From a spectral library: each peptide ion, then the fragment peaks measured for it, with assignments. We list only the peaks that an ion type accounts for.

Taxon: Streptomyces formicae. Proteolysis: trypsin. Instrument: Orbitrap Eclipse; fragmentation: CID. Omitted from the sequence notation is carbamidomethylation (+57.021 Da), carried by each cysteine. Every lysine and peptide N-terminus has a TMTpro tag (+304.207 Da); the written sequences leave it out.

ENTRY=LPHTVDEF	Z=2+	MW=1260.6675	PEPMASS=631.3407
# m/z,I %,Ion
548.796,100,b(7)^2
484.289,45,b(6)^2
417.762,19,b(5)-H2O^2
368.230,18,b(4)-H2O^2
652.402,14,b(3)
844.393,14,y(7)
426.775,13,b(5)^2
475.256,7,b(6)-H2O^2
753.452,7,b(4)
539.796,6,b(7)-H2O^2
390.294,3,a(1)
509.224,3,y(4)
277.110,2,y(2)-H2O
967.528,1,b(6)
//
P(correct): 99%